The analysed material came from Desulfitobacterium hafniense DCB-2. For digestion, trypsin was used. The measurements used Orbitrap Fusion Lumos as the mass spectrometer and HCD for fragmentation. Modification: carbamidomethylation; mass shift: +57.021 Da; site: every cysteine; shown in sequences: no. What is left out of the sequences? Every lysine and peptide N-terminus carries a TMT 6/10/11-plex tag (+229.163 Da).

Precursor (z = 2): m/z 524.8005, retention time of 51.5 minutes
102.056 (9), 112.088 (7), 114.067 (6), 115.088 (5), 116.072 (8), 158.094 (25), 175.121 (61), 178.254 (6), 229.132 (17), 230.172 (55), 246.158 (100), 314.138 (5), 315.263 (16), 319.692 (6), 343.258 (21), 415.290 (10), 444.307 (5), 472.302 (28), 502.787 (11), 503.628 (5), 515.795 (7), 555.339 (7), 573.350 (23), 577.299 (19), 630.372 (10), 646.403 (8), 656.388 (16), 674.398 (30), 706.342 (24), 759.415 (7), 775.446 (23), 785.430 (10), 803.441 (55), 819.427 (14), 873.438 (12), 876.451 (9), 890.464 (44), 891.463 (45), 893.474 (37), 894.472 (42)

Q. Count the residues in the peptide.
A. Residues: 7.

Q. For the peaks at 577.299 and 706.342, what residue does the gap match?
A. It works out to 129.043, which fits glutamine (Q) with deamidation (residue mass 129.043).

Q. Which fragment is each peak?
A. 102.056 imm(E), 112.088 imm(R-17), 158.094 y1-17, 175.121 y1, 229.132 y2-17, 230.172 cleaved tag, 246.158 y2, 315.263 a1, 343.258 b1, 444.307 a2, 472.302 b2, 515.795 prec-18^2+, 555.339 b3-18, 573.350 b3, 577.299 y5, 646.403 a4, 656.388 b4-18, 674.398 b4, 706.342 y6, 775.446 a5, 785.430 b5-18, 803.441 b5

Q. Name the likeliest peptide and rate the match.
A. IQ[Deamidated]TTEAR
Conf.: almost certain, 99%
Other candidates: n/a

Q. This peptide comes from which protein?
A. Large ribosomal subunit protein bL17 (rplQ, B8G1Z5), residues 30 to 36.